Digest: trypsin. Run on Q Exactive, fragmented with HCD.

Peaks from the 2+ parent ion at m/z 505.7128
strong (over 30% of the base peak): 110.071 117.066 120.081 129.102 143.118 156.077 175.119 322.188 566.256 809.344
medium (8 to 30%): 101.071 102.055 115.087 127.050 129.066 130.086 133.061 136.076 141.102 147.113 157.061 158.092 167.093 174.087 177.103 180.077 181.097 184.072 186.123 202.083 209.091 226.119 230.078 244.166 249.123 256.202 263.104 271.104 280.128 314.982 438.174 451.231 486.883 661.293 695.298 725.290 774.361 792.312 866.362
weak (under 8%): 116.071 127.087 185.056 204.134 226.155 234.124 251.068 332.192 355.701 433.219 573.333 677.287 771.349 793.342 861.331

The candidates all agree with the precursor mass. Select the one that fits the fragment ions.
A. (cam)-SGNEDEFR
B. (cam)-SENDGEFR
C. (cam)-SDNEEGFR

Answer: A, (cam)-SGNEDEFR.

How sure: 85%
Ions assigned:
mz,ion
102.055,imm(E)
117.066,a_1
120.081,imm(F)
158.092,y_1-NH3
174.087,a_2
175.119,y_1
184.072,b_2-H2O
202.083,b_2
322.188,y_2
433.219,y_3-H2O
451.231,y_3
566.256,y_4
677.287,y_5-H2O
695.298,y_5
792.312,y_6-NH3
809.344,y_6
866.362,y_7